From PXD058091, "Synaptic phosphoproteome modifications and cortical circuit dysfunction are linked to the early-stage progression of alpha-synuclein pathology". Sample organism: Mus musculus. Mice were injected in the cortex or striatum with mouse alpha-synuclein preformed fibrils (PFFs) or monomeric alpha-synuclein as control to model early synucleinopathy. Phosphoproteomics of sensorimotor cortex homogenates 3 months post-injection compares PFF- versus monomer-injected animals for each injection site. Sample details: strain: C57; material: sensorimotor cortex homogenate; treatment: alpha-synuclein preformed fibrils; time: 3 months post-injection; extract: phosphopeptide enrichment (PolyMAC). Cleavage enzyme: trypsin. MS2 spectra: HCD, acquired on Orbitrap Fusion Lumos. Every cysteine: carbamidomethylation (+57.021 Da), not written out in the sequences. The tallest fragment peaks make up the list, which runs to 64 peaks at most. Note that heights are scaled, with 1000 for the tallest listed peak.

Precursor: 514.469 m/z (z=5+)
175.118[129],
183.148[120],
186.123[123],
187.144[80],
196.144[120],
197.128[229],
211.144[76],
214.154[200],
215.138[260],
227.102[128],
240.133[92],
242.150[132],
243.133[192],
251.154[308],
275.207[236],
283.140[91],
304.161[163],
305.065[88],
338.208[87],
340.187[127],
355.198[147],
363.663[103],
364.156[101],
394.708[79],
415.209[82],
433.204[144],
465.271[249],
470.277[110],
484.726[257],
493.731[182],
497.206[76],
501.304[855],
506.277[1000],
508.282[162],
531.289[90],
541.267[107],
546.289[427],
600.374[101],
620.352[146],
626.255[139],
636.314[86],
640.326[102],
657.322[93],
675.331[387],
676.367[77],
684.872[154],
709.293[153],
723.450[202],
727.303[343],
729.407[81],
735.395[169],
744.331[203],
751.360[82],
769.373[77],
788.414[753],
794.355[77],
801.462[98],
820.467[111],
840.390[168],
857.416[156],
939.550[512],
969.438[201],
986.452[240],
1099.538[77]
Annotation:
mz,ion
183.148,PL-28 internal
186.123,GK internal
187.144,TI-28 internal
197.128,VP internal
211.144,PL internal
215.138,TI internal
227.102,PE internal
242.150,y4-18^2
243.133,IE internal
251.154,y4^2
275.207,y2
340.187,PLE internal
355.198,PEK internal
363.663,b6-18^2
364.156,b6-17^2
470.277,y8^2
484.726,b8-18^2
493.731,b8^2
497.206,b4-17
501.304,y4
541.267,b9-18^2
600.374,y5
620.352,y11^2
626.255,b5-17
684.872,y12^2
727.303,b6-17
729.407,y6
735.395,y13^2
744.331,b6
840.390,b7-17
857.416,b7
939.550,y8
986.452,b8
1099.538,b9
Sequence: QDNRETIELTEDGKPLEVPEKK
Probability: 0.99
Mods: none; Elemental formula: C109H182N30O41; Matched intensity: 53%; Backbone bonds with an ion: 11 of 21; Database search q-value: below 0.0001; Protein match: Vesicular glutamate transporter 2 (Slc17a6, Q8BLE7); Position in protein: 35-56; Order taken from the database: Q1-T6, D12-K14, P15-L16, P19-E20